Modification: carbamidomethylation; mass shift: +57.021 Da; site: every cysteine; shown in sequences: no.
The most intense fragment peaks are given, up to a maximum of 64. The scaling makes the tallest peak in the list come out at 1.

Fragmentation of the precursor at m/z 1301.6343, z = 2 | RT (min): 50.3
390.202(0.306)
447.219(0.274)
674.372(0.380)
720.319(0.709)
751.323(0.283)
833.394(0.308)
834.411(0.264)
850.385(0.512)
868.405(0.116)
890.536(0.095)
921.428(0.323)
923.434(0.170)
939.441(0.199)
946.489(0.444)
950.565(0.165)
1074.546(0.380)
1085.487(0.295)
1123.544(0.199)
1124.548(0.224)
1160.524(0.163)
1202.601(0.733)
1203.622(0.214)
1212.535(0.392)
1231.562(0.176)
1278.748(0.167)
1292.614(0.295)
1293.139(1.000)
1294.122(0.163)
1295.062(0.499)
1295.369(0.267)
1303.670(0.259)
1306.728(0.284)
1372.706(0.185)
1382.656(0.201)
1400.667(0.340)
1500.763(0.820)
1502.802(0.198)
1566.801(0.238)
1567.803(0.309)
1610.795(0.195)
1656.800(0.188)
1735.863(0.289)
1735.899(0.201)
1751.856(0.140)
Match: unknown

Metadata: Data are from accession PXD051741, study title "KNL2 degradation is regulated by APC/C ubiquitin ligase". Sample organism: Arabidopsis thaliana. The peptides result from digestion with trypsin. These spectra were measured on maXis.